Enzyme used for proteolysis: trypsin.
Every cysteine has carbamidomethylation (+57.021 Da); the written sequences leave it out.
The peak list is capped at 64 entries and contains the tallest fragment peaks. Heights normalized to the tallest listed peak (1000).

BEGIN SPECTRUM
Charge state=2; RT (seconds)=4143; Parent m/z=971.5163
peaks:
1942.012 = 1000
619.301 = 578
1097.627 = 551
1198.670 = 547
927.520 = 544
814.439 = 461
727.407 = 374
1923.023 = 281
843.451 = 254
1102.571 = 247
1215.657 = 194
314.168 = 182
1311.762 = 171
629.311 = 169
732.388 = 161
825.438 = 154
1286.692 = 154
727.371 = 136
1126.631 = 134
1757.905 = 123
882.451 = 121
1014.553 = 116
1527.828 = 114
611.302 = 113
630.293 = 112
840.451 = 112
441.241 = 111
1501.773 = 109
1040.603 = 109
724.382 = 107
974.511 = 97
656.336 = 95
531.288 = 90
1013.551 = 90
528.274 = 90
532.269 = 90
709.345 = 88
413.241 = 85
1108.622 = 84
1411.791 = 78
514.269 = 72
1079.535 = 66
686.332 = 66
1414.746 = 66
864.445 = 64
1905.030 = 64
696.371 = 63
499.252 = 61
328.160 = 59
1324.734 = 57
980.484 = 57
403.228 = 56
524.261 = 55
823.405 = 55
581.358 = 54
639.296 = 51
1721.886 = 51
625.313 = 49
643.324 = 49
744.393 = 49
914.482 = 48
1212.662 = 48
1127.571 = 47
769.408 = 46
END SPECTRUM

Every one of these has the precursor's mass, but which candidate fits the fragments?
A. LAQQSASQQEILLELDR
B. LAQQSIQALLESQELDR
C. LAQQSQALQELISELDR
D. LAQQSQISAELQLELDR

C, LAQQSQALQELISELDR. Per candidate, the matched b and y ions number 7 for A, 10 for B, 16 for C and 10 for D.

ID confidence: 0.99
Labelled peaks: p at 1942.012; y5 at 619.301; y9 at 1102.571; y10 at 1215.657; y6 at 732.388; y11 at 1286.692; b7 at 727.371; y15 at 1757.905; b8 at 840.451; b4 at 441.241; y13 at 1501.773; y8 at 974.511; b6 at 656.336; b5 at 528.274; y4 at 532.269; b10-H2O at 1079.535; y12 at 1414.746; int AQQ at 328.160; y3 at 403.228